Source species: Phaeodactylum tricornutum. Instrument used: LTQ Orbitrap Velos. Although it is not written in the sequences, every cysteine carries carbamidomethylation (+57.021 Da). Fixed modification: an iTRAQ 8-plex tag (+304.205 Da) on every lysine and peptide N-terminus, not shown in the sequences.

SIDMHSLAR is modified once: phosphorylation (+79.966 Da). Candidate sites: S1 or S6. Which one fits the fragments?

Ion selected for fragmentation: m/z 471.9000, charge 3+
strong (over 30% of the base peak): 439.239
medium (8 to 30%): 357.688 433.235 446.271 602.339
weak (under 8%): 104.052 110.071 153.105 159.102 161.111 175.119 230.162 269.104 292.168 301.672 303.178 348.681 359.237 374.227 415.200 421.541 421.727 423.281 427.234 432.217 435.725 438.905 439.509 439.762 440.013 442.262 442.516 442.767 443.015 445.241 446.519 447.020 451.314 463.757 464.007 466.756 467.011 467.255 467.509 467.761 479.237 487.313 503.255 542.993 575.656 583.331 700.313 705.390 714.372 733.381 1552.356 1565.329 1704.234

The peptide is S[Phospho]IDMHSLAR; the site is S1. For y5^2 at 292.168, y6^2 at 357.688 and y4 at 446.271, S1 gives a match and placement on S6 gives none.

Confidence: almost certain
Fragment assignments: [(104.052, "Imm-M"), (110.071, "Imm-H"), (175.119, "y1"), (269.104, "int. MH"), (292.168, "y5^2"), (348.681, "y6-H2O^2"), (357.688, "y6^2"), (359.237, "y3"), (415.200, "y7^2"), (435.725, "b5-H3PO4^2"), (439.239, "precursor-H3PO4^3"), (446.271, "y4"), (479.237, "b6-H3PO4^2"), (487.313, "b2-H3PO4"), (583.331, "y5"), (602.339, "b3-H3PO4"), (700.313, "b3"), (714.372, "y6"), (733.381, "b4-H3PO4")]